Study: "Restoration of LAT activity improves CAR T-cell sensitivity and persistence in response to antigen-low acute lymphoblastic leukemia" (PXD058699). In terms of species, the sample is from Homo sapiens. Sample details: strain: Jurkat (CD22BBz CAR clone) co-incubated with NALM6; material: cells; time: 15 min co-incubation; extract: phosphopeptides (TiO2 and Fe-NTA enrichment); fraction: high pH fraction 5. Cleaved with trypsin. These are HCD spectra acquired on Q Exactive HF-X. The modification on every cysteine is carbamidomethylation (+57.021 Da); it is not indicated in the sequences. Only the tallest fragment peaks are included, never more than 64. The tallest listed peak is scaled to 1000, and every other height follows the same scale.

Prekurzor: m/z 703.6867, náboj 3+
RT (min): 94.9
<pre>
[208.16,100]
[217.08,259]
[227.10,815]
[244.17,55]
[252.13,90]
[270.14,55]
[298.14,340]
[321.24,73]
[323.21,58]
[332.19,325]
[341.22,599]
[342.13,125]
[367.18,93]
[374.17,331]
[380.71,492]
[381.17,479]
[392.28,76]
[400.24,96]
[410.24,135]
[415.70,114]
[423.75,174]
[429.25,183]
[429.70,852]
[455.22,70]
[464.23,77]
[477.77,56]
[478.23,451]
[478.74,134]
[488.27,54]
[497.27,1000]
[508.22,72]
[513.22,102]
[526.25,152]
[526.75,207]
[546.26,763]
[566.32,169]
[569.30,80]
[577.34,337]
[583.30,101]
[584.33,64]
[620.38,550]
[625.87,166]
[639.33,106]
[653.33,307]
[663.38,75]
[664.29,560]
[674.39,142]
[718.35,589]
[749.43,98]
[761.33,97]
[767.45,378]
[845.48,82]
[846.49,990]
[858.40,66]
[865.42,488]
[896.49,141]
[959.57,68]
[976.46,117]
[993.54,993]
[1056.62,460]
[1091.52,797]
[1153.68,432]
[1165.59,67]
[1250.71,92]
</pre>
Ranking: {"GPR(+6)T(ph)PS(ph)PPPPIPEDIALGK(+4)": 0.99}
Chemical formula: C82[13C]6H141[2H]4N23O32P2
Theoretical neutral mass: 2108.0354 Da
Share of listed intensity explained: 38%
Bond coverage: 11 of 18
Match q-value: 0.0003
Protein: Zinc finger CCCH domain-containing protein 13 (ZC3H13, Q5T200)
Stretches of unproven order: G1-P5, E13-I15, G18-K19
Explained peaks: y2 208.16, b5(2+) 298.14, y3 321.24, PED internal 342.13, b7-98(2+) 381.17, y4 392.28, b4-98 400.24, y8(2+) 423.75, b8-98(2+) 429.70, IPED internal 455.22, b9-98(2+) 478.23, PEDIA internal 526.25, b10-98(2+) 526.75, y11(2+) 577.34, b11-98(2+) 583.30, y12(2+) 625.87, PEDIAL internal 639.33, b6-98 664.29, y13(2+) 674.39, y7 749.43, y8 846.49, b8-98 858.40, y9 959.57, y10 1056.62, y11 1153.68, b11-98 1165.59